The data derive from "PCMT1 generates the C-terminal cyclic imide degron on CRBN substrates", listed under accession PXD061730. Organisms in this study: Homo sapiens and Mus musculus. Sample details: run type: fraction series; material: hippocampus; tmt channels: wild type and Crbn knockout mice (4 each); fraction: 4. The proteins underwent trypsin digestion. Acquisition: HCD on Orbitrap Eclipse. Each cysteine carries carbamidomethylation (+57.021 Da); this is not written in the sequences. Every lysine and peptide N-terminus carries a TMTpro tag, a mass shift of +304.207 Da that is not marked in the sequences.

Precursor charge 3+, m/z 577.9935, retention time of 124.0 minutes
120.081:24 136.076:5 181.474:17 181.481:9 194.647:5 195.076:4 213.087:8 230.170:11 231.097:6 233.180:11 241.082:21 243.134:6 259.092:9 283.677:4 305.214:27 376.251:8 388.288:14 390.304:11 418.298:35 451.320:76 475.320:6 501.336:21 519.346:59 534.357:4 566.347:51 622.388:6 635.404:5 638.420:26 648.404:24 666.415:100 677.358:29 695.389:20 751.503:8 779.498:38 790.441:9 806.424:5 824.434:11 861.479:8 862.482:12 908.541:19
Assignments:
m/z 451.320: y1+
m/z 566.347: y2+
m/z 283.677: y2++
m/z 695.389: y3+
m/z 824.434: y4+
m/z 418.298: b1+
m/z 519.346: b2+
m/z 666.415: b3+
m/z 779.498: b4+
m/z 908.541: b5+
m/z 806.424: y4-H2O+
m/z 501.336: b2-H2O+
m/z 648.404: b3-H2O+
m/z 390.304: a1+
m/z 638.420: a3+
m/z 751.503: a4+
m/z 231.097: internal EE-CO
m/z 241.082: internal EE-H2O
m/z 243.134: internal LE
m/z 259.092: internal EE
m/z 120.081: F immonium
m/z 305.214: intact tag
Ranking: {"LTFLEEEDK": 0.99}
Molecular formula: C66[13C]14H128N12[15N]4O25
Precursor neutral mass: 1730.959 Da
Order taken from the database: none